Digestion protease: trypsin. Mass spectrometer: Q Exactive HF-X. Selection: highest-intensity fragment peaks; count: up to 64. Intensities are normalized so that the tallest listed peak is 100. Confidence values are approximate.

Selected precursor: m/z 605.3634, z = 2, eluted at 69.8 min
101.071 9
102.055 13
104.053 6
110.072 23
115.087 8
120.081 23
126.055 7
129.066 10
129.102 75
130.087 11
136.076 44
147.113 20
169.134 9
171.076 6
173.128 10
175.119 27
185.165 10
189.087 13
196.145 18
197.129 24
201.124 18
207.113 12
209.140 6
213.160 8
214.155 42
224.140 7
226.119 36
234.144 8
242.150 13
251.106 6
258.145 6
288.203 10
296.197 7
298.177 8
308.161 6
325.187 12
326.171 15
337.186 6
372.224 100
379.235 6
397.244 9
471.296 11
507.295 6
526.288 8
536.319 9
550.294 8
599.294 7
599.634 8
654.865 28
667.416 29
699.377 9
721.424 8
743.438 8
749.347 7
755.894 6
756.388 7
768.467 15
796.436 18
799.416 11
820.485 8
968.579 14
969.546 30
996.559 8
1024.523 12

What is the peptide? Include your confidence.
QITVTPVVPQK
Certainty: 99%
Competing matches: nothing close

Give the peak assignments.
101.071: a1, 129.102: y1-H2O, 130.087: y1-NH3, 147.113: y1, 214.155: a2, 224.140: b2-H2O, 242.150: b2, 258.145: y2-NH3, 296.197: PVV internal, 298.177: VTP internal, 325.187: b3-H2O, 326.171: b3-NH3, 372.224: y3, 397.244: VTPV internal, 471.296: y4, 526.288: b5-NH3, 667.416: y6, 721.424: b7-H2O, 768.467: y7, 820.485: b8-H2O, 968.579: y9